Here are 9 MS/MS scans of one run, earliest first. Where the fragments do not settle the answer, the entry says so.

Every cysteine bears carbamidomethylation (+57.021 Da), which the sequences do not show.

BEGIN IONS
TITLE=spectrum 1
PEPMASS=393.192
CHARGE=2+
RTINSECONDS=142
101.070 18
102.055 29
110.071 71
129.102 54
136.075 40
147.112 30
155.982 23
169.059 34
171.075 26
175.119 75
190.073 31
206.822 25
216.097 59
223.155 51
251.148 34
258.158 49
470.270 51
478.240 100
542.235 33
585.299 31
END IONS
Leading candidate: no reliable match

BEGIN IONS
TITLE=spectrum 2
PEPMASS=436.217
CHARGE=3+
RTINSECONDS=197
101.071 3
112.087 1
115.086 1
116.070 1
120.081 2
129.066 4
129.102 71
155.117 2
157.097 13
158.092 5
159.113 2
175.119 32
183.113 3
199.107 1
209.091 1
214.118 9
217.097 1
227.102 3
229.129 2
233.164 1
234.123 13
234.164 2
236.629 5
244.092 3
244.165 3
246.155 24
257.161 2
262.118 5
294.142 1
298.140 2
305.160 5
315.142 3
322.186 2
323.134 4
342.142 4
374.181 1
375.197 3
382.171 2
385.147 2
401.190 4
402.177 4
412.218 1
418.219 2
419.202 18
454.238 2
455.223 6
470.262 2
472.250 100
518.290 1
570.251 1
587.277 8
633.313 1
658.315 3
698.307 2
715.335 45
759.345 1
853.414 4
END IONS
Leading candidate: unassigned
Part of the spectrum fits: GVGADPEAR (2+, m/z 436.22): b2+ 157.097, y1+ 175.119, b3+ 214.118, y2+ 246.155, y3+ 375.197, y4+ 472.250, y5+ 587.277, y6+ 658.315, y7+ 715.335

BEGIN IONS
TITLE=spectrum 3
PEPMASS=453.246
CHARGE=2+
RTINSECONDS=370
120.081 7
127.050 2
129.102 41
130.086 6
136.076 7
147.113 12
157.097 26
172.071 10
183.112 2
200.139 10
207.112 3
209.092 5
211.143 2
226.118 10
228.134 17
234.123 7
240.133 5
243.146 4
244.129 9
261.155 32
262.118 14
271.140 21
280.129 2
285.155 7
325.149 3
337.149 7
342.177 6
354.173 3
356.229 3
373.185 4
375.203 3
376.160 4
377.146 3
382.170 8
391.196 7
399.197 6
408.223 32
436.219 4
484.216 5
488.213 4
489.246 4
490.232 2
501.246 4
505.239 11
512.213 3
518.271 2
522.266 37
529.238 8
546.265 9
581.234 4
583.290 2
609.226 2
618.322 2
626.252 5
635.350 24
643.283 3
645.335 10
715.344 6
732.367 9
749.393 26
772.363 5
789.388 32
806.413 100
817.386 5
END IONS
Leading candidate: AAQQFNVK (prob. 20%); or AAQQFVNK (prob. 15%)
The peaks leave doubt about the order of one residue pair.
Ion assignments (best match): {"147.113": "y1+", "635.350": "y5+", "271.140": "b3+", "399.197": "b4+", "546.265": "b5+", "129.102": "y1-H2O+", "130.086": "y1-NH3+", "618.322": "y5-NH3+", "382.170": "b4-NH3+", "529.238": "b5-NH3+", "643.283": "b6-NH3+", "243.146": "a3+", "518.271": "a5+", "120.081": "immonium F"}

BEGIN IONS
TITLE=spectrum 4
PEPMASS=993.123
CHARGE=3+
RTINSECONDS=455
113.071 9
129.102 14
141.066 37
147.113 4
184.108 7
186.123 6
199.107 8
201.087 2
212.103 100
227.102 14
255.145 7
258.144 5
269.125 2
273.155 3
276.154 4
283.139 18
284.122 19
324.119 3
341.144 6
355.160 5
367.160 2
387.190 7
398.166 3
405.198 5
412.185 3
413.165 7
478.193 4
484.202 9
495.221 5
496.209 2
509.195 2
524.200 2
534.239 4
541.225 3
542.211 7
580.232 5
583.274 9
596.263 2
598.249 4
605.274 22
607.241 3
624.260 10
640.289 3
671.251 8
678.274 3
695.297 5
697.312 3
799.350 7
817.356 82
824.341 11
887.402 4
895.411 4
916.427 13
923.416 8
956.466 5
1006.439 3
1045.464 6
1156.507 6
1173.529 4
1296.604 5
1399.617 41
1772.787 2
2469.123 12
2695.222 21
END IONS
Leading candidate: no confident match

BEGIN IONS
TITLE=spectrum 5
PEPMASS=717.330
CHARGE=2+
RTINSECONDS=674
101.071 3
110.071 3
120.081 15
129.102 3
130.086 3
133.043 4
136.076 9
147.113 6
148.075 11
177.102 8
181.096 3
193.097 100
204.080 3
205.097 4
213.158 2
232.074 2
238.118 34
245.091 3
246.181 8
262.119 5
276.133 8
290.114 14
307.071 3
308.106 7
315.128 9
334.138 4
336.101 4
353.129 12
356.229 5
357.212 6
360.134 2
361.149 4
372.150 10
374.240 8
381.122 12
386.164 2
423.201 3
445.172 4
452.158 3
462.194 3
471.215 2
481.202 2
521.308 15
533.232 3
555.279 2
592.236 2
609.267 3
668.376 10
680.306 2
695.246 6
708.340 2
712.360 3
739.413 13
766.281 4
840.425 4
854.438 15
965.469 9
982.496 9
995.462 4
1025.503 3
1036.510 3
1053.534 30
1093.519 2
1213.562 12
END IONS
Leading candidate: unassigned

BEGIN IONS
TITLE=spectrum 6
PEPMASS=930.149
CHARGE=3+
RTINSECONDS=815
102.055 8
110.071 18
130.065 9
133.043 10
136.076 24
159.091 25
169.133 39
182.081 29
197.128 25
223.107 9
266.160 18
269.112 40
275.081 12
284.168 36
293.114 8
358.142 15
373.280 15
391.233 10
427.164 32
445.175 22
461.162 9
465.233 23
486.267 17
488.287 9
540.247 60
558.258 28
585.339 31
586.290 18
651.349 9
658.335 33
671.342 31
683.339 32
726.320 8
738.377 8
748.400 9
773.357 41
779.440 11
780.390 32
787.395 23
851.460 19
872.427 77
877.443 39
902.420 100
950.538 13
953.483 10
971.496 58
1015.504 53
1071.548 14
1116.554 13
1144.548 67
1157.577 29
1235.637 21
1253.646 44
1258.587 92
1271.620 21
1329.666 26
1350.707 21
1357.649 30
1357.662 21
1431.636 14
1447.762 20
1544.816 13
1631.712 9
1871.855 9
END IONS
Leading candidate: no peptide assigned

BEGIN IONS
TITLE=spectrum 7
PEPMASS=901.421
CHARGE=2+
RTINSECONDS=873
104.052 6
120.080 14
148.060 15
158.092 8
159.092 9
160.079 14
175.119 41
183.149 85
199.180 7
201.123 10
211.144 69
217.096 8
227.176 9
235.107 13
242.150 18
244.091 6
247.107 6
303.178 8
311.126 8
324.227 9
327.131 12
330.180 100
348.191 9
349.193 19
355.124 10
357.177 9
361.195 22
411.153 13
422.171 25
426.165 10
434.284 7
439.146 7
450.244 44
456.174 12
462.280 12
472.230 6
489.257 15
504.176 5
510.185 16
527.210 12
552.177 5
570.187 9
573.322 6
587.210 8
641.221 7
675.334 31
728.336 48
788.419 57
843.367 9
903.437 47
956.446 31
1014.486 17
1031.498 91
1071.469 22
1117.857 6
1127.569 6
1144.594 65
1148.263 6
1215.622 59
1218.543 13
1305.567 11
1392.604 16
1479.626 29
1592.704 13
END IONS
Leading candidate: no confident match

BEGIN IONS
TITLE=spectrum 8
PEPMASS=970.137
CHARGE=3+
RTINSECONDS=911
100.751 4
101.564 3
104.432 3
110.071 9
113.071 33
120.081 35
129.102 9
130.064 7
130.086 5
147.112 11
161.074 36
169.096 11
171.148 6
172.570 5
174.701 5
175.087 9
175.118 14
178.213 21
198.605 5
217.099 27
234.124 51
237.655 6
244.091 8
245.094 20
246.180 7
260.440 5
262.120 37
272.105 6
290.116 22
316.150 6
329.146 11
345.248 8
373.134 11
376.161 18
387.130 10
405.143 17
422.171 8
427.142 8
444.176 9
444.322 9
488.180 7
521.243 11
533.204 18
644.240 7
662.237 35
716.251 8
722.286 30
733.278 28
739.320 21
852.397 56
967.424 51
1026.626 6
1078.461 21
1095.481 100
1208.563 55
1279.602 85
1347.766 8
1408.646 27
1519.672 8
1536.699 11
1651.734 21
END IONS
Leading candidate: no reliable match

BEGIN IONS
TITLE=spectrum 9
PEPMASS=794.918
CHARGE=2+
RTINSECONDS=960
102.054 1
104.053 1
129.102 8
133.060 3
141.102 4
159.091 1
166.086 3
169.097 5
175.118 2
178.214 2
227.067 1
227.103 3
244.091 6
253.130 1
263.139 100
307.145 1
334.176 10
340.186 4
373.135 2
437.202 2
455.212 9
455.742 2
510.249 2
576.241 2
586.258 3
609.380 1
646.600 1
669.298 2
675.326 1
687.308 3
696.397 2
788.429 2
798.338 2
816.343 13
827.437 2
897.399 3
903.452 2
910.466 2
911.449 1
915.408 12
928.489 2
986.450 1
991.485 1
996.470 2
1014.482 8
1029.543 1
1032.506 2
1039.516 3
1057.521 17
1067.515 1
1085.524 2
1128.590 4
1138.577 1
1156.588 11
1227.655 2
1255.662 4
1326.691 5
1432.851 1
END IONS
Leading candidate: no peptide assigned

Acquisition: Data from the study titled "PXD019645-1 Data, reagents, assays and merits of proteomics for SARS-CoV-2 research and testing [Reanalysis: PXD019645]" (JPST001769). Digestion: trypsin. Analysis was carried out on Orbitrap Fusion Lumos.